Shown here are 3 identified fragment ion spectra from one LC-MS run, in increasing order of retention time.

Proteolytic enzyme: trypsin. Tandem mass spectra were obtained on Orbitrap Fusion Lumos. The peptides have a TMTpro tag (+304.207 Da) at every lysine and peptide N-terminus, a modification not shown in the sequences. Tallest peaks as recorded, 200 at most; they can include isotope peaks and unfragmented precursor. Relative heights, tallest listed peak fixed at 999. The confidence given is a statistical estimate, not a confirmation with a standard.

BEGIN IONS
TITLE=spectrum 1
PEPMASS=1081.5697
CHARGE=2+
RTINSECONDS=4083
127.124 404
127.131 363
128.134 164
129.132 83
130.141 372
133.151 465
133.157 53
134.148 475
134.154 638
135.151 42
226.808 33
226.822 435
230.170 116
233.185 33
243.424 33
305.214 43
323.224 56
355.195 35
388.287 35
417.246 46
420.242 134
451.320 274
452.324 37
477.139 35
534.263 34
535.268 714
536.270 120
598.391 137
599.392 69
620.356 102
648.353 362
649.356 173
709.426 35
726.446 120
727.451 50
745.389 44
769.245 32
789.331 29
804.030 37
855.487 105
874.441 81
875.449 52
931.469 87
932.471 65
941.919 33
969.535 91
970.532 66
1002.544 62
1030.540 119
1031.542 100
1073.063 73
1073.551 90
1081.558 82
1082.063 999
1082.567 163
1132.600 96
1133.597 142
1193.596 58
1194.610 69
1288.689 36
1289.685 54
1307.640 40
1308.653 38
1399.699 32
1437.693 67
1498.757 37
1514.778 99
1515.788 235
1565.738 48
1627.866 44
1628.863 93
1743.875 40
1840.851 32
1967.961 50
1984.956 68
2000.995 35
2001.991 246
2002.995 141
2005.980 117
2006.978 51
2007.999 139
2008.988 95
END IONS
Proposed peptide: DDLPEGVYNEQFK
Probability: 99%
Theoretical neutral mass: 2161.1188 Da | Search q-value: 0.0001 | Neutral mass: 2161.125 Da
Fragment annotation:
mz,ion
127.124,reporter
127.131,reporter
128.134,reporter
129.132,reporter
130.141,reporter
133.151,reporter
133.157,reporter
134.148,reporter
134.154,reporter
135.151,reporter
305.214,cleaved tag
420.242,b1+
451.320,y1+
452.324,y1+ isotope
535.268,b2+
536.270,b2+ isotope
598.391,y2+
599.392,y2+ isotope
620.356,a3+
648.353,b3+
649.356,b3+ isotope
709.426,y3-NH3+
726.446,y3+
727.451,y3+ isotope
855.487,y4+
874.441,b5+
875.449,b5+ isotope
931.469,b6+
932.471,b6+ isotope
969.535,y5+
970.532,y5+ isotope
1002.544,a7+
1030.540,b7+
1031.542,b7+ isotope
1073.063,precursor-NH3++
1132.600,y6+
1193.596,b8+
1194.610,b8+ isotope
1288.689,y8+
1289.685,y8+ isotope
1307.640,b9+
1308.653,b9+ isotope
1514.778,y10+
1627.866,y11+

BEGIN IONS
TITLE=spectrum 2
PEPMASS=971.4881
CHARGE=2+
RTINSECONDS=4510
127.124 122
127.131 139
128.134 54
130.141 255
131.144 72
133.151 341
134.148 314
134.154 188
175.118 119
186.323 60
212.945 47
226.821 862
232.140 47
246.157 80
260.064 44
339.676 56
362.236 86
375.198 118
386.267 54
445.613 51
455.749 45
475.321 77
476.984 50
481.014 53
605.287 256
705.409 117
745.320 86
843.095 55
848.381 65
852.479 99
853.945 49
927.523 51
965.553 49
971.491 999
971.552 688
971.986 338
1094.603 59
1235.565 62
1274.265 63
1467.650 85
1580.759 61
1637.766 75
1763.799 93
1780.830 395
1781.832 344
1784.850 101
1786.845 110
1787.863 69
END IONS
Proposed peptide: GITEFIEQDTEEAR
Probability: 99%
Theoretical neutral mass: 1940.9652 Da | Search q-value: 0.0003 | Neutral mass: 1940.962 Da
Fragment annotation:
mz,ion
127.124,reporter
127.131,reporter
128.134,reporter
130.141,reporter
131.144,reporter
133.151,reporter
134.148,reporter
134.154,reporter
175.118,y1+
246.157,y2+
362.236,b1+
375.198,y3+
475.321,b2+
605.287,y5+
705.409,b4+
848.381,y7+
852.479,b5+
965.553,b6+
971.491,precursor++
971.986,precursor++ isotope
1094.603,b7+
1467.650,y12+
1580.759,y13+

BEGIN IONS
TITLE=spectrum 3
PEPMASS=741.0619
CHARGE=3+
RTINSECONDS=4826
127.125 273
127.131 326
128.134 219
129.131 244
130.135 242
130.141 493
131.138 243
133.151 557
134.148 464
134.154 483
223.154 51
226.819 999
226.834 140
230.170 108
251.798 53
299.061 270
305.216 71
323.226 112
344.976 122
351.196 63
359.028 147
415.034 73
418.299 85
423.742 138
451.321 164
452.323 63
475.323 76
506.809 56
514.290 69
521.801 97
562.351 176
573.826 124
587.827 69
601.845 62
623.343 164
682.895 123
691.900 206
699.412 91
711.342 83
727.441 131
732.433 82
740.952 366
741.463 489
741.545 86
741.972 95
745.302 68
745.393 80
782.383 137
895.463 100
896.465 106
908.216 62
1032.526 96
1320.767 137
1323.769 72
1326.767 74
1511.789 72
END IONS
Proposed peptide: GISHFITEHIAPFYER
Probability: 99%
Theoretical neutral mass: 2220.1652 Da | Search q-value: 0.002 | Neutral mass: 2220.164 Da
Fragment annotation:
mz,ion
127.125,reporter
127.131,reporter
128.134,reporter
129.131,reporter
130.135,reporter
130.141,reporter
131.138,reporter
133.151,reporter
134.148,reporter
134.154,reporter
305.216,cleaved tag
423.742,b5++
475.323,b2+
521.801,b7-H2O++
562.351,b3+
699.412,b4+
711.342,y5+
782.383,y6+
895.463,y7+
896.465,y7+ isotope
1032.526,y8+